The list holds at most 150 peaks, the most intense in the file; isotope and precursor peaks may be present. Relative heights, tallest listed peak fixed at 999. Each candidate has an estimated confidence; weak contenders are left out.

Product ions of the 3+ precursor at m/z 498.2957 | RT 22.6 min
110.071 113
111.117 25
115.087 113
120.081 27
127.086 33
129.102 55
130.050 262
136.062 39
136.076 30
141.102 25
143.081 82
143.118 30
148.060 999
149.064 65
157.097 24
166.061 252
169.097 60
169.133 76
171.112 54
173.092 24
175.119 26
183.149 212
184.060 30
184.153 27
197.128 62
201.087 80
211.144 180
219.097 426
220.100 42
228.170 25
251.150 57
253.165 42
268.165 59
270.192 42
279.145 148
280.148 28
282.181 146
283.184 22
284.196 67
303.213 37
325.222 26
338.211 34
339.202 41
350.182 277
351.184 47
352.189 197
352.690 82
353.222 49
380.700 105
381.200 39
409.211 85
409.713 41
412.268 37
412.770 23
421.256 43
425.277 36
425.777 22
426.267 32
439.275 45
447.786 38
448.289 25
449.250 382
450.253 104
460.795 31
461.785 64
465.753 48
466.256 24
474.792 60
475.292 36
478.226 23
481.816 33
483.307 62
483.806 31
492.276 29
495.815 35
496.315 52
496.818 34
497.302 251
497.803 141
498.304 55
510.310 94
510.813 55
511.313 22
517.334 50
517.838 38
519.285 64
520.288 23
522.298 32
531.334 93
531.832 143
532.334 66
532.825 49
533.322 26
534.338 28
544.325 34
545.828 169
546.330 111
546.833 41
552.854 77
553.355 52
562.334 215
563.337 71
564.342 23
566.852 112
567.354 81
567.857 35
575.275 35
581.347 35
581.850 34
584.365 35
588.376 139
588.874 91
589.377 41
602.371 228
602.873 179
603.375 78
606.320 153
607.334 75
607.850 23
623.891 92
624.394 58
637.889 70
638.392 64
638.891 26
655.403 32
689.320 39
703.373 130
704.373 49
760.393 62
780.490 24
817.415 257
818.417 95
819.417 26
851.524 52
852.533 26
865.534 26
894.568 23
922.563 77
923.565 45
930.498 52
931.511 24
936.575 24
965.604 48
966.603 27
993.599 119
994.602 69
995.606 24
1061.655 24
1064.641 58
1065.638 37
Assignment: LRWKPVAAAPLAAE
Confidence in the match: 0.90
Molecular formula: C70H113N19O17; Calculated monoisotopic mass: 1491.8562 Da; Error: +6.1 ppm; Intensity explained: 34%; Taxon: Caulobacter vibrioides; Neutral mass: 1491.865 Da; Order not fixed by the main ion series: L1-R2, W3-K4, P5-V6
Peak annotations: y1 at 148.060, y2 at 219.097, y1-H2O at 130.050, b11^2 at 602.371, b11^2 iso1 at 602.873, b10^2 at 545.828, internal APL at 282.181, b9 at 993.599, b10^2 iso1 at 546.330, y2-H2O at 201.087, b11^2 iso2 at 603.375, b8 at 922.563, b12^2 at 637.889, b9 iso1 at 994.602, y1 iso1 at 149.064, b12^2 iso1 at 638.392, b8^2 at 461.785, internal PVA at 268.165, b7 at 851.524, a9 at 965.604, b8 iso1 at 923.565, y2 iso1 at 220.100, b2 at 270.192, b2-NH3 at 253.165, internal PVAA at 339.202, b10^2 iso2 at 546.833, b4 at 584.365, b2-NH3^2 at 127.086, b7^2 at 426.267, a9 iso1 at 966.603, b7 iso1 at 852.533, b12^2 iso2 at 638.891, internal KPV at 325.222, b6 at 780.490, b9 iso2 at 995.606, a8 at 894.568, internal APL iso1 at 283.184

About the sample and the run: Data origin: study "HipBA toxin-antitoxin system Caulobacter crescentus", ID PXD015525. Sample species: Caulobacter vibrioides NA1000. The study examines three hipBA toxin-antitoxin modules in Caulobacter crescentus and their role in antibiotic persistence and phosphorylation of aminoacyl-tRNA synthetases. These runs are an initial phosphoproteome of unstressed wild-type NA1000 in exponential growth, analysed as strong cation exchange fractions enriched for phosphopeptides. Enzymatic digestion was performed using trypsin. Spectra were recorded on Q Exactive using HCD fragmentation.